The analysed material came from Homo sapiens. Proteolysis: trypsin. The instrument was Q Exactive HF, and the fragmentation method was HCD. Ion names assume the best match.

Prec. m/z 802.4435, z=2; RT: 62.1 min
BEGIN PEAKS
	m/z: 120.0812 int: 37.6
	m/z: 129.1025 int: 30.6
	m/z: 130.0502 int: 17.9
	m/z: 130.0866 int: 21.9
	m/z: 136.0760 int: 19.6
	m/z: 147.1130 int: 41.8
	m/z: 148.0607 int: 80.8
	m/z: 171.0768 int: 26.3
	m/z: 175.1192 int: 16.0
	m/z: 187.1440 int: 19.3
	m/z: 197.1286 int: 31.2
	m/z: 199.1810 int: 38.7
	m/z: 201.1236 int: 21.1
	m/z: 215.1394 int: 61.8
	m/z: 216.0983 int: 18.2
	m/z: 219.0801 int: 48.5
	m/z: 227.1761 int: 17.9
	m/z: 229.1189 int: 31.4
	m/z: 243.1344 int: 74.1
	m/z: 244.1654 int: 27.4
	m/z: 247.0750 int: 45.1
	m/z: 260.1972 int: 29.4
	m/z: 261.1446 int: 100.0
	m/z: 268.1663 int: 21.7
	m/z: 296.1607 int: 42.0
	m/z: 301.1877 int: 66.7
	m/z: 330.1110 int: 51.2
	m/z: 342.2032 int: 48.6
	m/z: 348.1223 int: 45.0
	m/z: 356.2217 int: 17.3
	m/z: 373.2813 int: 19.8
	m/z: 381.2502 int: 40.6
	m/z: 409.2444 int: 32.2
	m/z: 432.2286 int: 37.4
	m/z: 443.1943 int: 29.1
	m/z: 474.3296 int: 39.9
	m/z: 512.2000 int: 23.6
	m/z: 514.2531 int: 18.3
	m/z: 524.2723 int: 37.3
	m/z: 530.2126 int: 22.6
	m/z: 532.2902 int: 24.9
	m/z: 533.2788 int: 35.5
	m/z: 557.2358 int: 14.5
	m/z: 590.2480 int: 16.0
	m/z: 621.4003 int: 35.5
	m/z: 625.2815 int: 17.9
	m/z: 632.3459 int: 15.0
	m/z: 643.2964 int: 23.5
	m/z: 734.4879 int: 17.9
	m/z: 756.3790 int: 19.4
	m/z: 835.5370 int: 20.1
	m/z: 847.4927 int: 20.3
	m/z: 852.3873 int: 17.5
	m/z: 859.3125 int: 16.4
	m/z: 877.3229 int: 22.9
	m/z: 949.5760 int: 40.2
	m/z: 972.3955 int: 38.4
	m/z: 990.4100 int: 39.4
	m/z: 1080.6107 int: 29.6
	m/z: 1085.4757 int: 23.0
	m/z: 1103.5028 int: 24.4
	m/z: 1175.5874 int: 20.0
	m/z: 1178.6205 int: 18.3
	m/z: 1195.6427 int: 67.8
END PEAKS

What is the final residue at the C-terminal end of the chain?
K, that is, lysine.

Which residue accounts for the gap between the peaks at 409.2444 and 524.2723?
The two peaks differ by 115.0279; this matches aspartate (D), residue mass 115.0269.

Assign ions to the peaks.
147.1130 -> y1+, 260.1972 -> y2+, 373.2813 -> y3+, 474.3296 -> y4+, 621.4003 -> y5+, 734.4879 -> y6+, 835.5370 -> y7+, 949.5760 -> y8+, 1080.6107 -> y9+, 1195.6427 -> y10+, 296.1607 -> b3+, 409.2444 -> b4+, 524.2723 -> b5+, 129.1025 -> y1-H2O+, 130.0866 -> y1-NH3+, 1178.6205 -> y10-NH3+, 852.3873 -> b8-H2O+, 268.1663 -> a3+, 381.2502 -> a4+, 342.2032 -> int LID, 120.0812 -> immonium F

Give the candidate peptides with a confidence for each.
[Gln->pyro-Glu]-QALIDMNTLFTLLK (confidence 99%)
Apparently also in the isolation window: DMTLEGDDLILEIE (2+, m/z 803.38): 148.0607 -> y1+, 247.0750 -> b2+, 261.1446 -> y2+, 348.1223 -> b3+, 590.2480 -> b5+, 877.3229 -> b8+, 990.4100 -> b9+